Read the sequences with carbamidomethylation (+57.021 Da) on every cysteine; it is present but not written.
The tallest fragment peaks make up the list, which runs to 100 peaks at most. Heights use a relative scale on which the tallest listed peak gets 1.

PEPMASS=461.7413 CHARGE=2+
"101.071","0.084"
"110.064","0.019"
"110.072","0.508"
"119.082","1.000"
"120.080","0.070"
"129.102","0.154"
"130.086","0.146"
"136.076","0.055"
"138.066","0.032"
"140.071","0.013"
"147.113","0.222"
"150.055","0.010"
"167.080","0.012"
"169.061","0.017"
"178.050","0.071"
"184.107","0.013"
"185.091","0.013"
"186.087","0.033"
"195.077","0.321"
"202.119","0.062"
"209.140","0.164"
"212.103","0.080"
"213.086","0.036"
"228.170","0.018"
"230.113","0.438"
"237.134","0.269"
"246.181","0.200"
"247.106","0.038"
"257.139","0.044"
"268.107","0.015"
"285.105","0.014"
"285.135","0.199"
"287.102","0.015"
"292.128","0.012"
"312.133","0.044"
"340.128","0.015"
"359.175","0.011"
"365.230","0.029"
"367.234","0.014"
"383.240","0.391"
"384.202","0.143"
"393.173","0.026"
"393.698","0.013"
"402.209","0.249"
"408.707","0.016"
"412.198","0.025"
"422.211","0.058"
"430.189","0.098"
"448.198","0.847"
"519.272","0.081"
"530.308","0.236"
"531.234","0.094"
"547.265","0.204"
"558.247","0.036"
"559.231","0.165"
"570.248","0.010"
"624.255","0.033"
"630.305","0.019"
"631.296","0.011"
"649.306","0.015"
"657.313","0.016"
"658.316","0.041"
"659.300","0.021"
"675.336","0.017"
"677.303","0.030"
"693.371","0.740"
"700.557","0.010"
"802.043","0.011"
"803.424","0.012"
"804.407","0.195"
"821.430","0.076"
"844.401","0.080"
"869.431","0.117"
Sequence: TQYFHVK [99%]
Modified residues: none
Chemical formula: C44H63N11O11
Calculated mass: 921.4709 Da
Error: -3.0 ppm
Matched intensity: 66%
Backbone bonds with an ion: 6 of 6
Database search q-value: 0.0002
Protein: Myeloid cell nuclear differentiation antigen (MNDA, P41218)
Location: 244-250
Species: Homo sapiens
Assigned peaks:
  147.11 y1
  246.18 y2
  383.24 y3
  530.31 y4
  693.37 y5
  821.43 y6
  230.11 b2
  393.17 b3
  677.30 b5
  129.10 y1-H2O
  130.09 y1-NH3
  228.17 y2-H2O
  365.23 y3-H2O
  804.41 y6-NH3
  212.10 b2-H2O
  213.09 b2-NH3
  202.12 a2
  649.31 a5
  209.14 internal HV-CO
  237.13 internal HV
  257.14 internal FH-CO
  285.14 internal FH
  292.13 internal QY
  384.20 internal FHV
  448.20 internal YFH
  547.27 internal YFHV
  101.07 imm. Q
  110.07 imm. H
  120.08 imm. F
  136.08 imm. Y

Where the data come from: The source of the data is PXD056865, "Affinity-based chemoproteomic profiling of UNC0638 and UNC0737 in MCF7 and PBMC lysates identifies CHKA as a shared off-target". The origin of the sample is Homo sapiens. Lysates competed with 20 µM compound or DMSO, enriched on UNC0965 streptavidin beads, eluted, reduced, alkylated, precipitated, trypsin digested, SPE desalted; nano-UPLC EASY-spray C18, 60 min gradient, Q Exactive DDA top15 HCD, label-free quantification. Conditions of this sample: strain: peripheral blood mononuclear cells; material: whole cell lysate; extract: affinity pull-down on immobilised UNC0965 (biotinylated UNC0638). The protein sample was treated with trypsin for digestion. MS used: Q Exactive. Fragment m/z values are singly charged equivalents where a charge could be assigned, and as recorded otherwise.